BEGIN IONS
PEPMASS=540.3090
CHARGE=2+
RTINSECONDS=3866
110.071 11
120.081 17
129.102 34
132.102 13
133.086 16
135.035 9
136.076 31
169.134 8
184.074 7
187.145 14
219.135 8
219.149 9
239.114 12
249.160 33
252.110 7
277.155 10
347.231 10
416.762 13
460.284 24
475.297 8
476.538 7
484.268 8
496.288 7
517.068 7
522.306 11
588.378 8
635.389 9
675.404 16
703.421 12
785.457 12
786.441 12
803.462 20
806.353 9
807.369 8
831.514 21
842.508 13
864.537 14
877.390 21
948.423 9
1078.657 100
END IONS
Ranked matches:
#1 YLQSQLKSL, 98%
Modified residues: none | Molecular formula: C49H82N12O15 | Theoretical neutral mass: 1078.6023 Da | Mass error: +1.1 ppm | Explained intensity: 28% | Order not shown by the fragments: Y1-L2, Q5-L6
Labelled peaks: y1 at 132.10, immonium Y at 136.08, y2 at 219.14, a2 at 249.16, b2 at 277.16, y3 at 347.23, y5 at 588.38, y6 at 675.40, y7-H2O at 785.46, y7-NH3 at 786.44, y7 at 803.46

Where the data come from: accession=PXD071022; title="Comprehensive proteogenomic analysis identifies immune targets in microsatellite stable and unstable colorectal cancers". The biological material was derived from Homo sapiens. Recorded for this sample: material: primary tumor tissue (colon); clinical group: colorectal adenocarcinoma; extract: HLA class I peptides (W6/32 immunoprecipitation). Enzyme field: none; sample not digested. Instrument | Orbitrap Ascend.